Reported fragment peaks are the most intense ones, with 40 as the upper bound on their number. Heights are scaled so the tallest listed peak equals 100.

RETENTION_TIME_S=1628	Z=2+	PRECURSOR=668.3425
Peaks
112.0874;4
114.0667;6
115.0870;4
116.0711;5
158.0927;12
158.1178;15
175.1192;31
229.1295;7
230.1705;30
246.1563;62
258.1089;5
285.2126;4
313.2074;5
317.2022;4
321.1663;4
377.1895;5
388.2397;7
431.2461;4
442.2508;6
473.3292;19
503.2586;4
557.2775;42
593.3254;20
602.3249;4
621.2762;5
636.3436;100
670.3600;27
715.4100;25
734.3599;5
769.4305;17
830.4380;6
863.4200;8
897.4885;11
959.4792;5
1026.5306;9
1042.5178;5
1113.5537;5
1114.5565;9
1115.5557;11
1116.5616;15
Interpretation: [TMT6plex]-M[Oxidation]EDIVQEAR (confidence 99%)
Modifications: a TMT 6/10/11-plex tag on the N-terminus and oxidation on M1 | Chemical formula: C52[13C]4H95N14[15N]O20S | Monoisotopic mass: 1334.6703 Da | Error: +0.1 ppm | Observed mass: 1334.670 Da | Specificity: one end was not made by the enzyme | Residues the ladder does not order: Q6-E7
Assignments: 636.3436: parent-CH4SO²⁺ | 246.1563: y2 | 557.2775: b3-CH4SO | 175.1192: y1 | 230.1705: cleaved tag | 670.3600: b4-CH4SO | 715.4100: y6 | 769.4305: b5-CH4SO | 158.0927: y1-NH3 | 897.4885: b6-CH4SO | 1026.5306: b7-CH4SO | 229.1295: y2-NH3 | 442.2508: b2-CH4SO | 830.4380: y7 | 621.2762: b3 | 734.3599: b4 | 959.4792: y8 | 602.3249: y5 | 112.0874: R-NH3 immonium | 503.2586: y4

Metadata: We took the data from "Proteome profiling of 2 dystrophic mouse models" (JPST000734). Species sampled: Mus musculus. The sample: strain: C57BL/6 background; material: tibialis anterior muscle; health: mixed: healthy and Duchenne muscular dystrophy models; multiplexed genotypes: wild type, mdx, mdx52 (3 mice each); fraction: IEF fraction 21. Protease used: trypsin. Fragmentation by HCD; spectra measured on Q Exactive.